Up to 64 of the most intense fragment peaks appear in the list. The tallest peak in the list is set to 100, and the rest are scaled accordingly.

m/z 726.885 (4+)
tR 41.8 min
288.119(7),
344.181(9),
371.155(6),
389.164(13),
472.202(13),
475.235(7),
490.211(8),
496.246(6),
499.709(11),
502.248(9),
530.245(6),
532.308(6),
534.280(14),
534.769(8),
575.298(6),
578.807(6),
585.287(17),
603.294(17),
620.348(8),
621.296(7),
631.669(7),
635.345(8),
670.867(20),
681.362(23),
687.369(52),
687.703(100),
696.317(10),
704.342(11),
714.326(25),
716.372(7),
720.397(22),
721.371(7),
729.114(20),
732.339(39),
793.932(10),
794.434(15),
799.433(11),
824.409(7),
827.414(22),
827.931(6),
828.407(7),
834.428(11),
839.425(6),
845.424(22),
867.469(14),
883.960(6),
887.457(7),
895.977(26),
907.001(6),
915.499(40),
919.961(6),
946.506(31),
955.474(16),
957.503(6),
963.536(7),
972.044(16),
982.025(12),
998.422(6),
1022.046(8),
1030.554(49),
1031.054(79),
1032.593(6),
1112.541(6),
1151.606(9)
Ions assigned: {"834.428": "y7", "578.807": "y10++", "635.345": "y11++", "670.867": "y12++", "720.397": "y13++", "793.932": "y14++", "867.469": "y15++", "895.977": "y16++", "946.506": "y17++", "982.025": "y18++", "1030.554": "y19++", "687.369": "y19+++", "1151.606": "y21++", "389.164": "b4", "490.211": "b5", "603.294": "b6", "732.339": "b7", "845.424": "b8", "887.457": "y16-NH3++", "1022.046": "y19-NH3++", "371.155": "b4-H2O", "472.202": "b5-H2O", "585.287": "b6-H2O", "714.326": "b7-H2O", "827.414": "b8-H2O", "575.298": "a6", "704.342": "a7", "288.119": "TGE internal", "344.181": "ETI internal", "621.296": "PATGFF internal", "687.703": "y19+++ isotope", "794.434": "y14++ isotope", "1031.054": "y19++ isotope"}
ID: TTGETIEIPATGFFVAIGHKPNTDIFK
Chance of being right: 75%
Next best: TTGEITEIPATGFFVAIGHKPNTDIFK, probability 20%
Another sequence also explains some of the peaks.

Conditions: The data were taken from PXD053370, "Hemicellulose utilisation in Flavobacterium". Species of origin: Flavobacterium sp. F52. Enzyme: trypsin. Acquisition instrument: Orbitrap Fusion.